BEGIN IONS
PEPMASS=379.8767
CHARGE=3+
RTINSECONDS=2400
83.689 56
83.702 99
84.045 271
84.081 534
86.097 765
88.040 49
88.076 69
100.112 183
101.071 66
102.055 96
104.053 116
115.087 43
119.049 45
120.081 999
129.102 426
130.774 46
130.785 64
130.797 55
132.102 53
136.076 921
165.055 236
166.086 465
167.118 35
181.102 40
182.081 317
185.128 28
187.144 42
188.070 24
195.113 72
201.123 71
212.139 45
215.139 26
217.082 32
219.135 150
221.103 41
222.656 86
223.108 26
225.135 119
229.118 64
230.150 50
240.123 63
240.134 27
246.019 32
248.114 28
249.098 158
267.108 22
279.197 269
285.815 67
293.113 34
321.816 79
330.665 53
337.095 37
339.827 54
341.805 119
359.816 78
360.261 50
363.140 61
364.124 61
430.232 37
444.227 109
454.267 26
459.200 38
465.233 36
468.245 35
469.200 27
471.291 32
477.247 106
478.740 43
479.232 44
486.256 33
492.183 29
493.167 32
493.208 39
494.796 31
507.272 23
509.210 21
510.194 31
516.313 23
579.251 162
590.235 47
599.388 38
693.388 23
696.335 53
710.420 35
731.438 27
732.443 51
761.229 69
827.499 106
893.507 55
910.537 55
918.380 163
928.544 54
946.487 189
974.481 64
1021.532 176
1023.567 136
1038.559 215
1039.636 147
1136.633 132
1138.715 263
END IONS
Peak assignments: imm E-H2O = 84.045, imm K-NH3 = 84.081, imm L/I = 86.097, imm D = 88.040, imm Q = 101.071, imm E = 102.055, imm Y = 136.076, y1 = 182.081, b2-H2O = 212.139, b2 = 230.150, y2-H2O = 293.113, b4-NH3 = 454.267, b4 = 471.291, internal KLDE = 486.256, b5 = 599.388, b7 = 827.499
What it could be:
- KTLQKLDEY (prob. 99%)
PTMs: none; Formula: C51H84N12O17; Calculated mass: 1136.6077 Da; Cleavages seen: 5 of 8; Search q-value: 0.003; Source protein: Chloride intracellular channel protein 4 (CLIC4, Q9Y696); Location: 146-154

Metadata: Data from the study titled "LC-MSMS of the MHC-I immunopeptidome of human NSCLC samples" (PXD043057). The sample comes from Homo sapiens. Conditions of this sample: material: lung tumor tissue; clinical group: non-small cell lung carcinoma; extract: MHC class I immunoprecipitation (W6/32), eluted peptides. Note that the peptides were measured with no protease digestion. MS/MS acquired on orbitrap.